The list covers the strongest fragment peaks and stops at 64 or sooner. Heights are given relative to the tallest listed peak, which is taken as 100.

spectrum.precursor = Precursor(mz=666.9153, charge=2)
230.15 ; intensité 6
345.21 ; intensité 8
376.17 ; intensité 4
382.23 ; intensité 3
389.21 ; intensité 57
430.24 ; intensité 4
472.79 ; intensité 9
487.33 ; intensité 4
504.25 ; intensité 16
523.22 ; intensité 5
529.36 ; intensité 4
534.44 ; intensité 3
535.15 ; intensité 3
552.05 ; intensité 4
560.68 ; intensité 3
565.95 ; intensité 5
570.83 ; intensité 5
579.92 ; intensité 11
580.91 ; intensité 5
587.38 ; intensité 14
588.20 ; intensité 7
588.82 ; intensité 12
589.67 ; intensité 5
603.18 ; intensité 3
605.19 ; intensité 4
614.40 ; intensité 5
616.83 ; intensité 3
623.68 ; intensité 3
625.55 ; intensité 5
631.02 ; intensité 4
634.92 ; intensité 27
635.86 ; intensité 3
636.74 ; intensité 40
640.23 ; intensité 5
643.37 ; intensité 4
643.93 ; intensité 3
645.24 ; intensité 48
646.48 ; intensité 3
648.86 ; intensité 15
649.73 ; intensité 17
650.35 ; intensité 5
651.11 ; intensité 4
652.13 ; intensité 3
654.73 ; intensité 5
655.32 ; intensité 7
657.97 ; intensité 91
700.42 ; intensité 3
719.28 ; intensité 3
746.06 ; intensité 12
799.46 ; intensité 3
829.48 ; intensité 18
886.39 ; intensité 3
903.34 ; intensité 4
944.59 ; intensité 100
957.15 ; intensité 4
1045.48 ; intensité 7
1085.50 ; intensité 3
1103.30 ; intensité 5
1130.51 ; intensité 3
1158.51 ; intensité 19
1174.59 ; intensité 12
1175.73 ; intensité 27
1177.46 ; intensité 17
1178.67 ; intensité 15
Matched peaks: y3 +TIR = 389.21, y4 +D = 504.25, b1 +(tmt)-K(tmt) = 587.38, b2 +L = 700.42, b3 +E = 829.48, b4 +D = 944.59, b4 2+ = 472.79, b5 +T = 1045.48, b6 +I = 1158.51, b6 2+ = 579.92, p-H2O 2+ = 657.97, b1 13C = 588.20
Assignment: (tmt)-K(tmt)LEDTIR
ID confidence: very strong
Modified residues: a TMT 6/10/11-plex tag on the N-terminus and a TMT 6/10/11-plex tag on K1
Formula: C53[13C]8H107N13[15N]2O17
Explained intensity: 46%
Backbone bonds with an ion: 6 of 6
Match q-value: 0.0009
Protein's organism: Mus musculus
Neutral mass: 1331.816 Da
Residues the ladder does not order: none

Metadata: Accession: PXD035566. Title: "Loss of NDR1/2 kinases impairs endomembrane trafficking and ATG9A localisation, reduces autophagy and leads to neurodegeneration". organism=Mus musculus. The sample: strain: C57BL/6J background; material: hippocampus; time: postnatal day 20; extract: total proteome (phospho-enrichment flow-through), high-pH reversed-phase fraction; tmt mix: 5 control and 5 Ndr1/2 double knockout hippocampi; fraction: high-pH fraction 4. The peptides result from digestion with trypsin. MS2 spectra: CID, acquired on Orbitrap Eclipse. MS2 resolution: low (0.5 m/z tolerance).